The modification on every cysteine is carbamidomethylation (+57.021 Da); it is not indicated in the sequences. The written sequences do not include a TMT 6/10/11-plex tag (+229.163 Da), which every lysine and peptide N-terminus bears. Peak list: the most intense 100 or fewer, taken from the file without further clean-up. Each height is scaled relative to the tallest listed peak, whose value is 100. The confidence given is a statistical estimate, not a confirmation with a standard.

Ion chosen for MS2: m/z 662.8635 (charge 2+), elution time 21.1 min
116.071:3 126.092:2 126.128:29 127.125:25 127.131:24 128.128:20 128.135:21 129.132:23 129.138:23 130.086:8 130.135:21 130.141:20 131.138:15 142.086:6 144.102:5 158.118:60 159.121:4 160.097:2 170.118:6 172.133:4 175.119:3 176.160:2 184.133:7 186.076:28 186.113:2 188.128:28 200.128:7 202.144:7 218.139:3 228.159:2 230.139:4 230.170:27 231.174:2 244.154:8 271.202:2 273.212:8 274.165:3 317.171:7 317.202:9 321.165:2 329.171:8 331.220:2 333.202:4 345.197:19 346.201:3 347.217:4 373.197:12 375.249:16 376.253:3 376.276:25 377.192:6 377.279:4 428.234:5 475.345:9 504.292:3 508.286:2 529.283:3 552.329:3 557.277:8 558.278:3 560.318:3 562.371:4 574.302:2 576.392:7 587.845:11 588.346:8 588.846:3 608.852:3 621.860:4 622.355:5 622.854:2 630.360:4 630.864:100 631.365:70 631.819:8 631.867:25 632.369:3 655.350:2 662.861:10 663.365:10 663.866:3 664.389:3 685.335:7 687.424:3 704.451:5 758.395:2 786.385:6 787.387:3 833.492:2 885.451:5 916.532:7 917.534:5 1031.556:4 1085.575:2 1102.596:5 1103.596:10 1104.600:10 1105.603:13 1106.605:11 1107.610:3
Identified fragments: 630.864 prec-CH4SO++, 631.365 prec-CH4SO++ isotope, 126.128 tag reporter, 230.170 tag ion, 631.867 prec-CH4SO++ 2nd isotope, 127.125 tag reporter, 376.276 y1, 127.131 tag reporter, 129.138 tag reporter, 129.132 tag reporter, 130.135 tag reporter, 128.135 tag reporter, 130.141 tag reporter, 128.128 tag reporter, 345.197 b1, 131.138 tag reporter, 662.861 prec++, 663.365 prec++ isotope, 317.202 a1, 475.345 y2, 557.277 b3-CH4SO, 916.532 y6-CH4SO, 576.392 y3, 685.335 b4-CH4SO, 786.385 b5-CH4SO, 704.451 y4, 885.451 b6-CH4SO, 917.534 y6-CH4SO isotope, 428.234 b2-CH4SO, 377.279 y1 isotope, 787.387 b5-CH4SO isotope, 632.369 prec-CH4SO++ 3rd isotope, 346.201 b1 isotope, 687.424 y4-NH3, 663.866 prec++ 2nd isotope, 558.278 b3-CH4SO isotope, 833.492 y5, 231.174 tag ion isotope
Match: N[Deamidated]M[Oxidation]EQTVK
Certainty: 0.90
Chemical formula: C50[13C]8H99N11[15N]2O19S | Theoretical neutral mass: 1323.7110 Da | Bond coverage: 6 of 6 | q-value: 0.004 | Residues whose order the peaks leave open: none

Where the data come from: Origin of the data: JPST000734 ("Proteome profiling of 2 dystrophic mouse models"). Material from Mus musculus was analysed. Experimental condition: strain: C57BL/6 background; material: tibialis anterior muscle; health: mixed: healthy and Duchenne muscular dystrophy models; time: 16 weeks of age; multiplexed genotypes: wild type, mdx, mdx52 (3 mice each); fraction: IEF fraction 37. Proteolysis was carried out with trypsin. Run on Q Exactive, fragmented with HCD.